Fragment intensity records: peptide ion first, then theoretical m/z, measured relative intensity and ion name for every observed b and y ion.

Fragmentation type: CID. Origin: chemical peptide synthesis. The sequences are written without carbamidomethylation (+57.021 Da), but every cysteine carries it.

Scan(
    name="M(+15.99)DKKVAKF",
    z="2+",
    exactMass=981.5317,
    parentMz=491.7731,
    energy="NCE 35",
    peaks=[(166.09,0.377,"y1"),(263.07,0.226,"b2"),(294.18,0.057,"y2"),(309.67,0.038,"b5^2+"),(345.19,0.076,"b6^2+"),(360.74,0.415,"y6^2+"),(365.22,0.038,"y3"),(391.16,0.038,"b3"),(409.23,1.000,"b7^2+"),(418.26,0.340,"y7^2+"),(464.29,0.208,"y4"),(618.33,0.038,"b5"),(689.37,0.057,"b6"),(817.46,0.736,"b7"),(835.50,0.264,"y7")]
)

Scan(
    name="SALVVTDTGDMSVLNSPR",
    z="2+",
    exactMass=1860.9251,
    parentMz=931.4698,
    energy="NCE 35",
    peaks=[(272.17,0.050,"y2"),(359.20,0.180,"y3"),(371.23,0.100,"b4"),(470.30,0.170,"b5"),(473.25,0.250,"y4"),(509.75,0.020,"y9^2+"),(538.26,0.010,"y10^2+"),(571.34,0.080,"b6"),(586.33,1.000,"y5"),(646.30,0.020,"y12^2+"),(685.40,0.350,"y6"),(686.37,0.120,"b7"),(696.82,0.020,"y13^2+"),(746.36,0.050,"y14^2+"),(772.43,0.380,"y7"),(787.42,0.210,"b8"),(795.89,0.110,"y15^2+"),(844.44,0.100,"b9"),(852.44,0.110,"y16^2+"),(887.95,0.050,"y17^2+"),(903.47,0.330,"y8"),(959.47,0.170,"b10"),(1018.50,0.210,"y9"),(1075.52,0.480,"y10"),(1090.51,0.240,"b11"),(1176.57,0.370,"y11"),(1177.54,0.260,"b12"),(1276.61,0.450,"b13"),(1291.59,0.310,"y12"),(1389.69,0.210,"b14"),(1392.64,0.570,"y13"),(1491.71,0.300,"y14"),(1503.74,0.340,"b15"),(1590.78,0.140,"y15"),(1687.82,0.020,"b17")]
)

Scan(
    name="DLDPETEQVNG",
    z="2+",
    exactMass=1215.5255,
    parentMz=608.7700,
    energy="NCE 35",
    peaks=[(190.08,0.171,"y2"),(229.12,0.114,"b2"),(289.15,0.143,"y3"),(344.15,0.571,"b3"),(417.21,0.486,"y4"),(441.20,0.086,"b4"),(546.25,0.371,"y5"),(570.24,1.000,"b5"),(647.30,0.286,"y6"),(671.29,0.543,"b6"),(776.34,0.057,"y7"),(800.33,0.714,"b7"),(873.39,0.600,"y8"),(928.39,0.571,"b8"),(988.42,0.114,"y9"),(1027.46,0.829,"b9")]
)

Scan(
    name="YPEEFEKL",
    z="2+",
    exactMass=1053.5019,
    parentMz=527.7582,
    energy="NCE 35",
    peaks=[(260.20,0.080,"y2"),(261.12,0.110,"b2"),(389.24,0.040,"y3"),(390.17,0.070,"b3"),(397.70,0.060,"y6^2+"),(446.23,1.000,"y7^2+"),(462.21,0.100,"b7^2+"),(519.21,0.320,"b4"),(536.31,0.070,"y4"),(665.35,0.100,"y5"),(666.28,0.070,"b5"),(794.39,0.300,"y6"),(795.32,0.330,"b6"),(891.45,0.210,"y7"),(923.41,0.110,"b7")]
)